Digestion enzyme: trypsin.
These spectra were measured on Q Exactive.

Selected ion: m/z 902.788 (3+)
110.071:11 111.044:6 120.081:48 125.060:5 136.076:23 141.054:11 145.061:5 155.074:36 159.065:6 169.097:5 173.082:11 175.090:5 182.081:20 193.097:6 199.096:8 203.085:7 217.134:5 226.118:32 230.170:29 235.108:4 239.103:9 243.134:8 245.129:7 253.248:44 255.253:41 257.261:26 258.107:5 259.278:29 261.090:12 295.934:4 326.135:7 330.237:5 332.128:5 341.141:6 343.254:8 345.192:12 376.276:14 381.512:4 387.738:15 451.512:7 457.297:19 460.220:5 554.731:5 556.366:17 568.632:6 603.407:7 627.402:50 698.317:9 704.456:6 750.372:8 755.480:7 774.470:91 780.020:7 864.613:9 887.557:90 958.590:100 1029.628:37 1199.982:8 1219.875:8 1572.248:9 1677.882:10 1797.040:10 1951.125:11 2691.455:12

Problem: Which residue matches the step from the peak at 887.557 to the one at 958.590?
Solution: Gap of 71.033 observed, consistent with residue mass 71.037 for alanine (A).

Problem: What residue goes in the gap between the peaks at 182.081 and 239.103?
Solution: Taking the difference yields 57.022, in agreement with glycine (G), residue mass 57.021.

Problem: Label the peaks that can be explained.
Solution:
120.081	Imm-F
136.076	Imm-Y
145.061	internal SG
175.090	internal AM-CO
182.081	y1
203.085	internal AM
217.134	internal FP-CO
226.118	internal PGA
230.170	whole tag
235.108	internal FS
239.103	y2
243.134	internal EI
245.129	internal FP
258.107	internal EQ
261.090	internal ME
326.135	y3
330.237	a1
332.128	internal AME
457.297	b2
460.220	internal PGAFS
556.366	b3
627.402	b4
698.317	y7
774.470	b5
887.557	b6
958.590	b7
1029.628	b8

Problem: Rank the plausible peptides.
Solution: (tmt)-QVVAFLAAMEIMAEQFPGAFSGY
Certainty: 98%

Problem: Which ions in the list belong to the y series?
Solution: y1, y2, y3 and y7.

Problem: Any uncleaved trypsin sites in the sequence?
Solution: Count: 0.

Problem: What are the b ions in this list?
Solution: b2, b3, b4, b5, b6, b7 and b8.

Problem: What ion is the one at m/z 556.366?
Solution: The peak at m/z 556.366 is the ion b3, which here means the first 3 residues (QVV), charge 1+.